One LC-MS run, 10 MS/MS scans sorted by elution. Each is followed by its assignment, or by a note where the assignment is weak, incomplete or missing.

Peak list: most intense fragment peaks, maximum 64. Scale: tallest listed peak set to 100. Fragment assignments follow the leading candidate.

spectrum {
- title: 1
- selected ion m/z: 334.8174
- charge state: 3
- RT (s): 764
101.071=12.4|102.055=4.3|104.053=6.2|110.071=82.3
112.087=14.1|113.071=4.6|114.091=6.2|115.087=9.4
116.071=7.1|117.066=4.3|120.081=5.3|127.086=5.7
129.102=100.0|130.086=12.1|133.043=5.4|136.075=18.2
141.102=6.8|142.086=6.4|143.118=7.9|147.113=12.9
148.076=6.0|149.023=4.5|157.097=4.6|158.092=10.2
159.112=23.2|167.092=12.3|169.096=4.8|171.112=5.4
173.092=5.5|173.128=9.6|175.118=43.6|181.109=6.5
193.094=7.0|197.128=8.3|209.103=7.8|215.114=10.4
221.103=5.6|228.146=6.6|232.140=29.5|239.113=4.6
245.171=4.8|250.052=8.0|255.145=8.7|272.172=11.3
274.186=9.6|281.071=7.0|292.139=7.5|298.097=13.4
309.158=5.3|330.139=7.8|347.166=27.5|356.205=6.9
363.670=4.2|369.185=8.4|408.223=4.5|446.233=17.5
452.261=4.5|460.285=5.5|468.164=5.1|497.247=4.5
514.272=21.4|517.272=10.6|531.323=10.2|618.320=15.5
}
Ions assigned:
175.12,y1 +R
347.17,y2 +D(cam)
446.23,y3 +V
517.27,y4 +A
618.32,y5 +T
158.09,y1-NH3
330.14,y2-NH3
369.19,y6-H2O++
468.16,b4-H2O
110.07,Imm-H
112.09,Imm-R-NH3
133.04,Imm-C(cam)
Top candidate: SC(cam)HTAVD(cam)R
Confidence in the match: moderate, 75%
Lower-ranked matches: nothing close

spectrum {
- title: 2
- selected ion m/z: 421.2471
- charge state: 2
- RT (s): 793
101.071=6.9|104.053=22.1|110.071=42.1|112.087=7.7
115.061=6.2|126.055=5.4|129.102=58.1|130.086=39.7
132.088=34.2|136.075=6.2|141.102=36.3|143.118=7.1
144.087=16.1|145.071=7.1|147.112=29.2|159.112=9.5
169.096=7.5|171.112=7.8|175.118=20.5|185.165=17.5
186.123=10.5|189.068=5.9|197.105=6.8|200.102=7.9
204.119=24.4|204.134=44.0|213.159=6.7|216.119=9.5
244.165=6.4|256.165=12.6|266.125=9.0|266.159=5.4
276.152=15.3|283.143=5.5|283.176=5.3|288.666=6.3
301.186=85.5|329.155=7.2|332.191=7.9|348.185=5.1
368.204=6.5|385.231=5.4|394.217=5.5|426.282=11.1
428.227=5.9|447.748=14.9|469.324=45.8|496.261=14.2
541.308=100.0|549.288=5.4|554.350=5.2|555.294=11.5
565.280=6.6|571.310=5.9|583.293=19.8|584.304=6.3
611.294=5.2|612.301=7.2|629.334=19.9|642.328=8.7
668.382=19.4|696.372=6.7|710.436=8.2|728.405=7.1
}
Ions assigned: no assignments
Top candidate: unknown

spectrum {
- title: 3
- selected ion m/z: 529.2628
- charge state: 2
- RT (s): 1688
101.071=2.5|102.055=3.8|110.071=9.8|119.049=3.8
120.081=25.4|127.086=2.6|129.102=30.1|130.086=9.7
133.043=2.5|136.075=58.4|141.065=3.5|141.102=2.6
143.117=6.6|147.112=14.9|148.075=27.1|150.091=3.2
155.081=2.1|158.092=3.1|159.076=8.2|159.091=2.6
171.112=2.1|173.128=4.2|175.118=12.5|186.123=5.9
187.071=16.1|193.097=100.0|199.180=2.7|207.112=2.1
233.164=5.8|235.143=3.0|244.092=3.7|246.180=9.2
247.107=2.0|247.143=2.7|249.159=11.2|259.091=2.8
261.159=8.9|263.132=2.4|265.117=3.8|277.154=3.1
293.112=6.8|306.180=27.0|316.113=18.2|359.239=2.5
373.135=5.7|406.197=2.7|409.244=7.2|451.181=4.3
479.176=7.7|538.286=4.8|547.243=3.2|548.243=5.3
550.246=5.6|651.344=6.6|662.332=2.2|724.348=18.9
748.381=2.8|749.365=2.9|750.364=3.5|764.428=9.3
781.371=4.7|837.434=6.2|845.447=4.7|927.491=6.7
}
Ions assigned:
147.11,y1 +K
246.18,y2 +V
409.24,y3 +Y
538.29,y4 +E
724.35,y6 +GE
837.43,y7 +L
129.10,y1-H2O
130.09,y1-NH3
193.10,a1
306.18,a2
143.12,internal LG-CO
159.08,internal GE-CO
171.11,internal LG
187.07,internal GE
259.09,internal EE
265.12,internal EY-CO
293.11,internal EY
316.11,internal GEE
479.18,internal GEEY
102.06,Imm-E
136.08,Imm-Y
Top candidate: (cam)-YLGEEYVK
Confidence in the match: low, 60%
Lower-ranked matches: YLGE(cam)EYVK [very low, 10%]
The site of the modification is ambiguous.

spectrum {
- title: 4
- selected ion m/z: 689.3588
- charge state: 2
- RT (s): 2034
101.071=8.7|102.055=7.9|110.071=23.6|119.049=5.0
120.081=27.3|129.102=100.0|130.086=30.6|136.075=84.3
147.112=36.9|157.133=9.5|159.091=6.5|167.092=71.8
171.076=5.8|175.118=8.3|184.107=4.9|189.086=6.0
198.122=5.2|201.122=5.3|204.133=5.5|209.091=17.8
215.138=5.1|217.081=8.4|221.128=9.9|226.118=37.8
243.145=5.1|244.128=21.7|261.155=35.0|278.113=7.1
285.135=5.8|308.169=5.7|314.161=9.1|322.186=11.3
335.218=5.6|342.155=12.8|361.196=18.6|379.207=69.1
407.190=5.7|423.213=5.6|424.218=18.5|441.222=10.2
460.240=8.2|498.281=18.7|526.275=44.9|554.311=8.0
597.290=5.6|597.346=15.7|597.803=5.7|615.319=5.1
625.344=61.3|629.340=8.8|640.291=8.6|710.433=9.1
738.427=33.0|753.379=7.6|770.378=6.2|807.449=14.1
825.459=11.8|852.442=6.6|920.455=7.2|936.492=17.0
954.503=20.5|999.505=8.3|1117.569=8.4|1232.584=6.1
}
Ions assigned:
147.11,y1 +K
261.16,y2 +N
424.22,y3 +Y
640.29,y5 +SE
753.38,y6 +I
852.44,y7 +V
999.51,y8 +F
379.21,b3 +ALH(cam)
526.28,b4 +F
625.34,b5 +V
738.43,b6 +I
825.46,b7 +S
954.50,b8 +E
1117.57,b9 +Y
129.10,y1-H2O
130.09,y1-NH3
243.15,y2-H2O
244.13,y2-NH3
407.19,y3-NH3
361.20,b3-H2O
807.45,b7-H2O
936.49,b8-H2O
157.13,a2
498.28,a4
597.35,a5
710.43,a6
189.09,internal SE-CO
201.12,internal IS
217.08,internal SE
278.11,internal YN
308.17,internal LH(cam)
314.16,internal H(cam)F-CO
342.16,internal H(cam)F
441.22,internal H(cam)FV
102.06,Imm-E
110.07,Imm-H
120.08,Imm-F
136.08,Imm-Y
Top candidate: ALH(cam)FVISEYNK
Confidence in the match: moderate, 70%
Lower-ranked matches: nothing close

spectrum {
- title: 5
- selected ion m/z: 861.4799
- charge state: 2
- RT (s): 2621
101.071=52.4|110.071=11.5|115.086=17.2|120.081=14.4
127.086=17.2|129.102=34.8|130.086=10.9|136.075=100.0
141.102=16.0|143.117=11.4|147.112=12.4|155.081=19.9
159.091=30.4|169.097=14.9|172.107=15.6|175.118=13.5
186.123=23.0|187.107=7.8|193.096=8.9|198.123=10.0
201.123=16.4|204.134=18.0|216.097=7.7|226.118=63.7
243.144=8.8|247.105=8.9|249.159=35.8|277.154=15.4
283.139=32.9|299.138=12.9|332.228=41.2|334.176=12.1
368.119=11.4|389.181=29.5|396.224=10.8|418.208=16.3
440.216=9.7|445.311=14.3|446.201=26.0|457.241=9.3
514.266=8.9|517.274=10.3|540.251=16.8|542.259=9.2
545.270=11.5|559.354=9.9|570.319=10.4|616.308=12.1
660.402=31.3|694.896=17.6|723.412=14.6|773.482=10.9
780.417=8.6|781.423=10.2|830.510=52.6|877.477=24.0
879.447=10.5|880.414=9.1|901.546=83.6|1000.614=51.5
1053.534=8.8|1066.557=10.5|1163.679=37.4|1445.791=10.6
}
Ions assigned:
147.11,y1 +K
332.23,y2 +K(cam)
445.31,y3 +L
559.35,y4 +N
660.40,y5 +T
773.48,y6 +I
830.51,y7 +G
901.55,y8 +A
1000.61,y9 +V
1163.68,y10 +Y
694.90,y12++ +PQ
1445.79,y13 +G
723.41,y13++
277.15,b2 +YL
334.18,b3 +G
129.10,y1-H2O
130.09,y1-NH3
542.26,b5-NH3
249.16,a2
127.09,internal GP-CO
155.08,internal GP
198.12,internal PQ-CO
216.10,internal TN
226.12,internal PQ
283.14,internal GPQ
389.18,internal PQY
396.22,internal LGPQ
446.20,internal GPQY
616.31,internal PQYVAG
101.07,Imm-Q
136.08,Imm-Y
Top candidate: YLGPQYVAGITNLK(cam)K
Confidence in the match: moderate, 65%
Lower-ranked matches: YLGPQYVAGITNLKK(cam) [very low, 10%]
The site of the modification is ambiguous.

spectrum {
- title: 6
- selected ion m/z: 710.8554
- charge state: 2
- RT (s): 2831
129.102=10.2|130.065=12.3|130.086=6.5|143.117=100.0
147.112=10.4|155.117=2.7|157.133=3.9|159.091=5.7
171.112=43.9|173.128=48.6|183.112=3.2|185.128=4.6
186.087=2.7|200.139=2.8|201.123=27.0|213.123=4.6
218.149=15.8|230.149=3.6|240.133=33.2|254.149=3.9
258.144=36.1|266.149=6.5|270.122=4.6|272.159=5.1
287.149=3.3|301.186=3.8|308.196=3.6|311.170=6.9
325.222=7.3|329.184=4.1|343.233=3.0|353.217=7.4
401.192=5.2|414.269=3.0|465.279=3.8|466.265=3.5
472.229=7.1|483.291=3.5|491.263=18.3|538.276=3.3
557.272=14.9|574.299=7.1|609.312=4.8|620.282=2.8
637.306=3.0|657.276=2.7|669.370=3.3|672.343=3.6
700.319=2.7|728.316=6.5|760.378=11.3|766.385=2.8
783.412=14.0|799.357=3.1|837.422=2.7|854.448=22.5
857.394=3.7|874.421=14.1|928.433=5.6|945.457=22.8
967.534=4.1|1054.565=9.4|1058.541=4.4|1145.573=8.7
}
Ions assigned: no assignments
Top candidate: no reliable match

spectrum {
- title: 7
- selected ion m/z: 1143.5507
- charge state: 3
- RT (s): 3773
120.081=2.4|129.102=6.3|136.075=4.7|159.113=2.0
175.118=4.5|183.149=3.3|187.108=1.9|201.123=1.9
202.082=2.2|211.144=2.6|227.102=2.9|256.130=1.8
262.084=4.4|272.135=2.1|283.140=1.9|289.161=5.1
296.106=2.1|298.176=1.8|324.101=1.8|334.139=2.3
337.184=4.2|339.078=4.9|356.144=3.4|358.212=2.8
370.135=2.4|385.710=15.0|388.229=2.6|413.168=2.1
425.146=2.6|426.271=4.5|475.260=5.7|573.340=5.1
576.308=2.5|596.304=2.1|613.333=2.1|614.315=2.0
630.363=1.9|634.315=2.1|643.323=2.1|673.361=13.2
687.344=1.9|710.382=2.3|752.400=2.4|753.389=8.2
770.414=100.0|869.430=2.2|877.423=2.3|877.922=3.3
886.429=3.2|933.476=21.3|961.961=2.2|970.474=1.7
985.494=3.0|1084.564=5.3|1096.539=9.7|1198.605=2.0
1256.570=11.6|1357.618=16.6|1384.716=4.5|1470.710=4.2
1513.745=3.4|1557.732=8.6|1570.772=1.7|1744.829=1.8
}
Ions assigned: no assignments
Top candidate: no peptide assigned

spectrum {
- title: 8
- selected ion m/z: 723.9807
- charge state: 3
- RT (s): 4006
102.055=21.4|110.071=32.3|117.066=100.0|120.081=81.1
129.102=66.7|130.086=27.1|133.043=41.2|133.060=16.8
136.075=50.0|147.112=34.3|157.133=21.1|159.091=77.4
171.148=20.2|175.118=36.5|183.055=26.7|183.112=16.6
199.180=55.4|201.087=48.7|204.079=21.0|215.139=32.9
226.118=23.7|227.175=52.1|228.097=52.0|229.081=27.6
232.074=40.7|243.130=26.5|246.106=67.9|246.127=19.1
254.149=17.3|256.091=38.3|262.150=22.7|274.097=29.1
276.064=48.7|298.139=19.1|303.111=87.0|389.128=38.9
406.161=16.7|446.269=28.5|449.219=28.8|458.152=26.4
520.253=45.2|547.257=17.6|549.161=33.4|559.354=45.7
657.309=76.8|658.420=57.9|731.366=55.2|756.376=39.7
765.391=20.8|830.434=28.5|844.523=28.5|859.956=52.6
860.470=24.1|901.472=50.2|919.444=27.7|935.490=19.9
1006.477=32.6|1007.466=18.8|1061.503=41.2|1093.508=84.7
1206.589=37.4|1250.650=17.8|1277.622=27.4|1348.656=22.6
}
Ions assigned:
147.11,y1 +K
449.22,y4 +C(cam)AA
520.25,y5 +A
657.31,y6 +H
756.38,y7 +V
919.44,y8 +Y
1006.48,y9 +S
1093.51,y10 +S
547.26,y10++
1206.59,y11 +L
1277.62,y12 +A
1348.66,y13 +A
389.13,b3 +(cam)-SED
549.16,b4 +C(cam)
129.10,y1-H2O
130.09,y1-NH3
256.09,b2-H2O
117.07,a1
246.11,a2
303.11,internal C(cam)AA
102.06,Imm-E
110.07,Imm-H
133.04,Imm-C(cam)
136.08,Imm-Y
Top candidate: (cam)-SEDC(cam)LC(cam)AALSSYVHAC(cam)AAK
Confidence in the match: moderate, 65%
Lower-ranked matches: SE(cam)DC(cam)LC(cam)AALSSYVHAC(cam)AAK [very low, 5%]
The site of the modification is ambiguous.

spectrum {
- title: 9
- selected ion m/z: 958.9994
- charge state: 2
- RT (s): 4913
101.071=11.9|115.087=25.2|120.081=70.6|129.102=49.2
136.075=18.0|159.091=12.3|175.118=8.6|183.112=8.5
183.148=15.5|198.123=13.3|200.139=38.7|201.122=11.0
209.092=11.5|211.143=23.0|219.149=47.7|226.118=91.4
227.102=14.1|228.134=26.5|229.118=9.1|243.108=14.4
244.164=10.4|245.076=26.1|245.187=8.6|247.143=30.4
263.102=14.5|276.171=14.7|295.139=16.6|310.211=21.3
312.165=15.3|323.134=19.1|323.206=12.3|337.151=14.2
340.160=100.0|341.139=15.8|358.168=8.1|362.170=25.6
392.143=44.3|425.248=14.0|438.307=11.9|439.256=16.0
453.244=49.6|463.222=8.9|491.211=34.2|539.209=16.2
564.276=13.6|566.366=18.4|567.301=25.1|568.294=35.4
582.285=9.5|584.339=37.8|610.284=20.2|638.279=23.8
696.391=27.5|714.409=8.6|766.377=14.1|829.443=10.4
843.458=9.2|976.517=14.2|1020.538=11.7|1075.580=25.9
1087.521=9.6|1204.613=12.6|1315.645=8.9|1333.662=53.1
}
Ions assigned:
245.19,y2 +LI
584.34,y5 +PQN
247.14,b2 +VF
362.17,b3 +D
491.21,b4 +E
638.28,b5 +F
766.38,b6 +K
976.52,b8 +PL
1075.58,b9 +V
1204.61,b10 +E
1333.66,b11 +E
1315.65,b11-H2O
219.15,a2
610.28,a5
310.21,internal PLV
340.16,internal PQN
392.14,internal FDE
438.31,internal KPLV
439.26,internal PLVE
453.24,internal PQNL
539.21,internal FDEF
568.29,internal PLVEE
101.07,Imm-Q
120.08,Imm-F
Top candidate: VFDEFKPLVEEPQNLI
Confidence in the match: very high, 99%
Lower-ranked matches: nothing close

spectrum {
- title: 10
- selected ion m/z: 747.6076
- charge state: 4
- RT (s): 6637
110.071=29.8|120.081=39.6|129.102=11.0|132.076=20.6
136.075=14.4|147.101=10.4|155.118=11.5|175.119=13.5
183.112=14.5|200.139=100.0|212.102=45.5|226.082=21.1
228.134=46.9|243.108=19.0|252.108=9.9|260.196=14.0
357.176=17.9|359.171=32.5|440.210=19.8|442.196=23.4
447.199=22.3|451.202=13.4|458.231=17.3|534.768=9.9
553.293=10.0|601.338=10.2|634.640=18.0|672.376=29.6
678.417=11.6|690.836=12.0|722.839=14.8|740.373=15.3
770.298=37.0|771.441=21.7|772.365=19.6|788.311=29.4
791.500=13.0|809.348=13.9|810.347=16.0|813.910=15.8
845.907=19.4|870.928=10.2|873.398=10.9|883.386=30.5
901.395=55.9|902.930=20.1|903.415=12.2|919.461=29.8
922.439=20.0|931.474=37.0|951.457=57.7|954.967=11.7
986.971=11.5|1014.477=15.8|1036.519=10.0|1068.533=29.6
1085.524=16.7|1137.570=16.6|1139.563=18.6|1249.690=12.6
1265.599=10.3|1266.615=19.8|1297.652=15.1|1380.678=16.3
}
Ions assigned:
175.12,y1 +R
601.34,y5
672.38,y6 +A
771.44,y7 +V
931.47,y8 +C(cam)
1068.53,y9 +H
534.77,y9++
1139.56,y10 +A
722.84,y13++ +M(ox)SA
845.91,y15++ +FV
902.93,y16++ +N
951.46,y17++ +P
634.64,y17+++
986.97,y18++ +A
252.11,b3 +GGH
788.31,b8
901.40,b9 +L
451.20,b9++
1014.48,b10 +I
1085.52,b11 +A
1380.68,y13-CH4SO
690.84,y13-CH4SO++
813.91,y15-CH4SO++
870.93,y16-CH4SO++
919.46,y17-CH4SO++
770.30,b8-H2O
883.39,b9-H2O
442.20,b9-H2O++
873.40,a9
212.10,internal PN
359.17,internal PNF
110.07,Imm-H
120.08,Imm-F
Top candidate: GGHFC(cam)GATLIAPNFVM(ox)SAAHC(cam)VANVNVR selected as M+1
Confidence in the match: high, 90%
Lower-ranked matches: nothing close

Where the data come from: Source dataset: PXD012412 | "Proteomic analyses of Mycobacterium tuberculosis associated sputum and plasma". The study covers Mycobacterium tuberculosis and Homo sapiens. Sample details: extract: FASP tryptic digest. The protein sample was treated with trypsin for digestion. Fragment spectra were generated by HCD and measured on Q Exactive.